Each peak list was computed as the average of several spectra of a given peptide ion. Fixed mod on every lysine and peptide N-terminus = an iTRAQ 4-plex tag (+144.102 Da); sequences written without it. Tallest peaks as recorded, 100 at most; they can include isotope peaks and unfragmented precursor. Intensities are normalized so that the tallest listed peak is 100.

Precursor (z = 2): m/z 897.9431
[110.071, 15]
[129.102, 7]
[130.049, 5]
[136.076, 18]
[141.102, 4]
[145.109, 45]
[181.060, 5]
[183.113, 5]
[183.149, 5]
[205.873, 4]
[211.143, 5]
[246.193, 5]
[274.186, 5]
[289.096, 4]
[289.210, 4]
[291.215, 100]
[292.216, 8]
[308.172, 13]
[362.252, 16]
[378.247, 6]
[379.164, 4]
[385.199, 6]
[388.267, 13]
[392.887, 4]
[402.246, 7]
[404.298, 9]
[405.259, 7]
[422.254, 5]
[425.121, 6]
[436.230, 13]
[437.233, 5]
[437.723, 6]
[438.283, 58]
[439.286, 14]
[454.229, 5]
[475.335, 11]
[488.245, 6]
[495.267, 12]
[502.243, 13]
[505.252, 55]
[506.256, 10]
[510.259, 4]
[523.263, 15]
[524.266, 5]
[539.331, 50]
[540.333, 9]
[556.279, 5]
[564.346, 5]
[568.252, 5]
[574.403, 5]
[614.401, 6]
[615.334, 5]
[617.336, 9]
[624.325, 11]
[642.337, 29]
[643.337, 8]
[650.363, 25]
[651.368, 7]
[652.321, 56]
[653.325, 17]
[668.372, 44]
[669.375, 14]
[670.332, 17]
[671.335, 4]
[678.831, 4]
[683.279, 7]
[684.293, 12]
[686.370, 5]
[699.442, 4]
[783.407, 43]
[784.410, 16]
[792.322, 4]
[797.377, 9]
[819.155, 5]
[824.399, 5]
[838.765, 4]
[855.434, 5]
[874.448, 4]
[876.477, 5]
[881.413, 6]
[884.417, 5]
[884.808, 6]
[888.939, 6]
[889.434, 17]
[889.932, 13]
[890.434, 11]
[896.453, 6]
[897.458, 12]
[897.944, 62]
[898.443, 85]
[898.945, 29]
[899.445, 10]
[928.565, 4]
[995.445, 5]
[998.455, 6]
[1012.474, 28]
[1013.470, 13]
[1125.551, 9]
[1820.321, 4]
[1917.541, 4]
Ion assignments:
  136.076 Imm-Y
  145.109 tag ion
  274.186 y1-NH3
  291.215 y1
  292.216 y1 M+1
  308.172 b1
  436.230 b2
  437.233 b2 M+1
  438.283 y2
  439.286 y2 M+1
  495.267 a3
  505.252 b3-H2O
  506.256 b3-H2O M+1
  523.263 b3
  524.266 b3 M+1
  539.331 y3
  540.333 y3 M+1
  642.337 a4
  643.337 a4 M+1
  650.363 y4-H2O
  651.368 y4-H2O M+1
  652.321 b4-H2O
  653.325 b4-H2O M+1
  668.372 y4
  669.375 y4 M+1
  670.332 b4
  671.335 b4 M+1
  783.407 b5
  784.410 b5 M+1
  888.939 prec-H2O^2+
  889.434 prec-NH3^2+
  889.932 prec-NH3^2+ M+1
  890.434 prec-NH3^2+ M+2
  897.944 prec^2+
  898.443 prec^2+ M+1
  898.945 prec^2+ M+2
  899.445 prec^2+ M+3
  1012.474 b7
  1013.470 b7 M+1
  1125.551 y8
Peptide candidates:
1) YQSFINDDETFK	99%
Mods: only the fixed ones
Bond coverage: 10 of 11

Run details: In terms of species, the sample is from Plasmodium falciparum. Tandem mass spectra were obtained by HCD.